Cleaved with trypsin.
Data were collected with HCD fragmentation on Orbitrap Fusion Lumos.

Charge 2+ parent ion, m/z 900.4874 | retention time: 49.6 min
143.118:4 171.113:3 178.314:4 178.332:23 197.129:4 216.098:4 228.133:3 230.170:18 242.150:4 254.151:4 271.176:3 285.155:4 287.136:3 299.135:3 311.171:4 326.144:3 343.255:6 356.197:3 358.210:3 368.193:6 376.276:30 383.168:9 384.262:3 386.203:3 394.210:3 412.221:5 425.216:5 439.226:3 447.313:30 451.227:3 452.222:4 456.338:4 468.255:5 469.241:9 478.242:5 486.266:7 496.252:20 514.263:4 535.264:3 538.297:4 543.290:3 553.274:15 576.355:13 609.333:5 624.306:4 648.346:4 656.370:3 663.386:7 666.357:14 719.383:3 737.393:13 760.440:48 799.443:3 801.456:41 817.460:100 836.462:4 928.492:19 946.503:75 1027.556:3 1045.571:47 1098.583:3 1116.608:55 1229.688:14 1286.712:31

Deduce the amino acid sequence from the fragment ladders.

Precursor at m/z 900.4874 and 2+, hence neutral mass 1798.960 Da.

From a start of water plus a proton (19.018), the y ions read from the C-terminal end:
y1 376.276: +357.258 = K(+229.16)
y2 447.313: +71.037 = A
y3 576.355: +129.042 = E
y4 663.386: +87.031 = S
y5 760.440: +97.054 = P
y6 817.460: +57.020 = G
y7 946.503: +129.043 = E
y8 1045.571: +99.068 = V
y9 1116.608: +71.037 = A
y10 1229.688: +113.080 = L/I
y11 1286.712: +57.024 = G
From the final y ion to the full peptide (MH+): 513.26 = a gap, not read here

b ions read from the N-terminal end; the starting point is a proton (1.007):
b(n) 287.136: +286.129 = a gap, not read here
b(n) 514.263: +227.127 = a mass that would fit A + R, or L/I + N, or Q + V

These singly charged ions give only part of the sequence: (286.129 Da)(227.127 Da)GLAVEGPSEAK(tmt). I and L are not distinguished.

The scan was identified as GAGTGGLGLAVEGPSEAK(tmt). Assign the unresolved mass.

The gap of 286.129 is GAGT, calculated 286.128.
The gap of 227.127 is GGL, calculated 227.127.
Calculated mass 1798.963 Da; observed 1798.960 Da.

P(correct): 99%
Peak assignments: int GL-CO = 143.118, int GL = 171.113, int GTG = 216.098, int GGL = 228.133, whole tag = 230.170, int GLA = 242.150, int GGLG = 285.155, b4 = 287.136, b5-H2O = 326.144, y1 = 376.276, b6-H2O = 383.168, y2 = 447.313, a7 = 486.266, b7-H2O = 496.252, b7 = 514.263, b8-H2O = 553.274, y3 = 576.355, y4 = 663.386, b9-H2O = 666.357, b10-H2O = 737.393, y5 = 760.440, y6-H2O = 799.443, y6 = 817.460, y16^2 = 836.462, y7-H2O = 928.492, y7 = 946.503, y8-H2O = 1027.556, y8 = 1045.571, y9 = 1116.608, y10 = 1229.688, y11 = 1286.712